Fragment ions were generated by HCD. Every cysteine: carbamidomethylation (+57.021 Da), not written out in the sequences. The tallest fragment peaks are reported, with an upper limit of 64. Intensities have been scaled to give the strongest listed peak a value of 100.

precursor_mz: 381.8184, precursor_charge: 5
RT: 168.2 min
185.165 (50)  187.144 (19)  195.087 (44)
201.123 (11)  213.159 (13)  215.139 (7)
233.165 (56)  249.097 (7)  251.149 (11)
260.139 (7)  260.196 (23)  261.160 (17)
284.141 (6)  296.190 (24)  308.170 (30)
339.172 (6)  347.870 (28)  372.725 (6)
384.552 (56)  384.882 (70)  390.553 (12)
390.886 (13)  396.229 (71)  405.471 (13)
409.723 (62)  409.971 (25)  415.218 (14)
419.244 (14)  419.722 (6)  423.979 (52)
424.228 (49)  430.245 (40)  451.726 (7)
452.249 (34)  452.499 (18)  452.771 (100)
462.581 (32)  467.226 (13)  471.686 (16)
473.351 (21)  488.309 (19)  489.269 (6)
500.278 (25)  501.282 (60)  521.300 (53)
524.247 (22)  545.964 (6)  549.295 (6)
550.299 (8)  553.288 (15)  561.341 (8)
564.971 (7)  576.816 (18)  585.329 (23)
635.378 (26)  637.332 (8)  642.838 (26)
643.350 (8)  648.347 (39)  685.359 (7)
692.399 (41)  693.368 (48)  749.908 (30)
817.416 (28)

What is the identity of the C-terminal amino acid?
That is arginine (R).

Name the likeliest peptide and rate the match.
VIGHLTDQHLAEFLRR, probability 99%

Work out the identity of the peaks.
a2+ 185.165, b2+ 213.159, y4++ 296.190, internal-IGH 308.170, y8+++ 347.870, y9+++ 390.553, y9+++ isotope 390.886, y6++ 396.229, y7++ 452.771, y11+++ 462.581, internal-HLTD 467.226, y12+++ 500.278, y8++ 521.300, y13+++ 545.964, b10-NH3++ 549.295, y14+++ 564.971, y9-NH3++ 576.816, y9++ 585.329, y10++ 642.838, y11++ 693.368, y12++ 749.908